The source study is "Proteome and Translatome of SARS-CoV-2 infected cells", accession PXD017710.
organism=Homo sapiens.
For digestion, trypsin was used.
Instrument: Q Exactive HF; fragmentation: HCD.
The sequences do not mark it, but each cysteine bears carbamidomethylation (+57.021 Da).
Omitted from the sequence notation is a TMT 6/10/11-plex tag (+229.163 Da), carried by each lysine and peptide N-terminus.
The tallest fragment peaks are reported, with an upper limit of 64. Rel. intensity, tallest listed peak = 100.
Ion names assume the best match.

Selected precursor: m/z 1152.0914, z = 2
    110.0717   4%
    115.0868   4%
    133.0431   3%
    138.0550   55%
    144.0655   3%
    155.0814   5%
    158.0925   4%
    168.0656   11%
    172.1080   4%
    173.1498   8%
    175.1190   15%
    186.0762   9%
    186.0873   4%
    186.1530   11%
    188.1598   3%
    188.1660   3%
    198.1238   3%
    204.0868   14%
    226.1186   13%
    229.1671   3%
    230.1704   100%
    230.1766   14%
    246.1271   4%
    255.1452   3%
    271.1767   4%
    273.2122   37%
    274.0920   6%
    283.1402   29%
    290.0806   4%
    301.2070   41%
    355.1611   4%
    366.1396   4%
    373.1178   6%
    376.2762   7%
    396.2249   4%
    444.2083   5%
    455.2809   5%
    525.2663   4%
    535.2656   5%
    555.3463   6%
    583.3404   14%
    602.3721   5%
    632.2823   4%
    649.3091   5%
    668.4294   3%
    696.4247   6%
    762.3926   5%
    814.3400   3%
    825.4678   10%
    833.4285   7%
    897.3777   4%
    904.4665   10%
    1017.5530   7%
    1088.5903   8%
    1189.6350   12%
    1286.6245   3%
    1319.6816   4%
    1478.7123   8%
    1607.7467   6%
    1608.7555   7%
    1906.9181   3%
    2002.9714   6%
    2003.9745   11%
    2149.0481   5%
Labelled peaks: y1 +R = 175.1190; y4 +SCL = 535.2656; y5 +N = 649.3091; y6 +L = 762.3926; y7 +A = 833.4285; y8 +A = 904.4665; y9 +I = 1017.5530; y10 +A = 1088.5903; y11 +T = 1189.6350; y13 +CE = 1478.7123; y14 +E = 1607.7467; y18 = 2002.9714; b1 +A = 301.2070; b3 +PG = 455.2809; b4 +Q = 583.3404; b5 +L = 696.4247; b6 +E = 825.4678; b10 = 1286.6245; y1-NH3 = 158.0925; y2-NH3 = 271.1767; y5-NH3 = 632.2823; a1 = 273.2122; a4 = 555.3463; a5 = 668.4294; int(PGQ) = 283.1402; int(PGQL) = 396.2249; int(PGQLE) = 525.2663; imm. C(cam) = 133.0431; cleaved tag = 230.1704; y14 isotope = 1608.7555; y18 isotope = 2003.9745
Hits:
1. APGQLECETAIAALNSCLR (prob. 99%)
PTMs: only the fixed ones; Molecular formula: C93[13C]4H164N27[15N]O32S2; Backbone bonds with an ion: 14 of 18; Protein: Talin-1 (TLN1, Q9Y490); Location: 1655-1673; Neutral mass: 2302.168 Da; Residues the ladder does not order: P2-G3, C7-E8, S16-L18